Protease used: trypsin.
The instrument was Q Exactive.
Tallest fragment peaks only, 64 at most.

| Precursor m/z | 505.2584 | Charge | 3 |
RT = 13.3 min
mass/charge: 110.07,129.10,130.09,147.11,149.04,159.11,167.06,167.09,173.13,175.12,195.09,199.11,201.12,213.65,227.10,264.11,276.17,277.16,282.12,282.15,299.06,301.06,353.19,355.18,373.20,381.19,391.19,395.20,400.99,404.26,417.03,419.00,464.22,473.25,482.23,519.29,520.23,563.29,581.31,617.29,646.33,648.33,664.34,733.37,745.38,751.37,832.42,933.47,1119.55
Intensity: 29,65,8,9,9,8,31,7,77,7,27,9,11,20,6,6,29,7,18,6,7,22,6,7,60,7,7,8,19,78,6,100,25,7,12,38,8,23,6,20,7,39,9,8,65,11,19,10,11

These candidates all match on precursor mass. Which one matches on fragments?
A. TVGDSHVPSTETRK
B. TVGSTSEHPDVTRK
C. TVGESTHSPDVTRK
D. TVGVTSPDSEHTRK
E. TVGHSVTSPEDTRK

The answer is E.

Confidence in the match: secure, 99%
Peak identities:
- 404.26: y3+
- 173.13: a2+
- 129.10: y1-H2O+
- 745.38: y6+
- 373.20: y6++
- 648.33: y5+
- 519.29: y4+
- 110.07: immonium H
- 195.09: int(GH)
- 464.22: b5-H2O+
- 563.29: b6-H2O+
- 832.42: y7+
- 282.12: int(GHS)
- 482.23: b5+
- 201.12: b2+
- 751.37: b8-H2O+
- 1119.55: y10+
- 933.47: y8+
- 199.11: int(PE-CO)
- 147.11: y1+
- 664.34: b7-H2O+
- 395.20: b4+
- 130.09: y1-NH3+
- 167.09: int(GH-CO)
- 381.19: int(VGHS)
- 282.15: b6-H2O++
- 227.10: int(PE)
- 581.31: b6+
- 264.11: int(GHS-H2O)